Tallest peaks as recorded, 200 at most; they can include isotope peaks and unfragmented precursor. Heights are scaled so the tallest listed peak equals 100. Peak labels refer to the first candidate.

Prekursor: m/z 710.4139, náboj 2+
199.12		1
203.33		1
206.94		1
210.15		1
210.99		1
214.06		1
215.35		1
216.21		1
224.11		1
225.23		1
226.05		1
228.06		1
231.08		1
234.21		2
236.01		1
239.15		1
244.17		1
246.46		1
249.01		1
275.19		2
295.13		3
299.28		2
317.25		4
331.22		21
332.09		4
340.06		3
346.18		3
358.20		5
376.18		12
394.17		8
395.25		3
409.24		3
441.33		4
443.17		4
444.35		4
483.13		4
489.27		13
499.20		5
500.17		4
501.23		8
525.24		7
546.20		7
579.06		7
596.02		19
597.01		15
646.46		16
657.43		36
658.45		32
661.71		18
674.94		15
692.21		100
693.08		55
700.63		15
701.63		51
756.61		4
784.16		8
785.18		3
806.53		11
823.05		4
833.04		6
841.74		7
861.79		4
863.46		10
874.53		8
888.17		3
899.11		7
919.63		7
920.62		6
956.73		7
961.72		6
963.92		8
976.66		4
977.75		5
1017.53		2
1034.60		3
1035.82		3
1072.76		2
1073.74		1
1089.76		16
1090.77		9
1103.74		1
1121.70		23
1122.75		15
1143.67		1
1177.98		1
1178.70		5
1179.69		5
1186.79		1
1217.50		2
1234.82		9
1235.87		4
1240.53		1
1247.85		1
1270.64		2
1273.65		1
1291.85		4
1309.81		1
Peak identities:
y2 +SK: 234.21
y3 +P: 331.22
y7: 806.53
y8 +I: 919.63
y9 +D: 1034.60
y10 +S: 1121.70
y11 +L: 1234.82
b2 +(cam)-KL: 299.28
b4 +SD: 501.23
b7 +IFL: 874.53
b8 +S: 961.72
b9 +K: 1089.76
y4-H2O: 441.33
p-H2O^2+: 701.63
b9 isotope: 1090.77
y10 isotope: 1122.75
y11 isotope: 1235.87
Interpretation: (cam)-KLSDIFLSKPSK (40%); else K(cam)LSDIFLSKPSK (15%); else something else (45%)
The site of the modification is ambiguous.
Neutral mass: 1418.813 Da

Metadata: The sample material stems from Saccharomyces cerevisiae. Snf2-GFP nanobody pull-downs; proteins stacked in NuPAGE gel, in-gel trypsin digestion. Sample conditions: material: Snf2-GFP affinity purification; extract: GFP nanobody pull-down, in-gel trypsin digest. Digestion of the proteins employed trypsin. The instrument used was Orbitrap Fusion. Fragment m/z values are accurate only to about 0.5.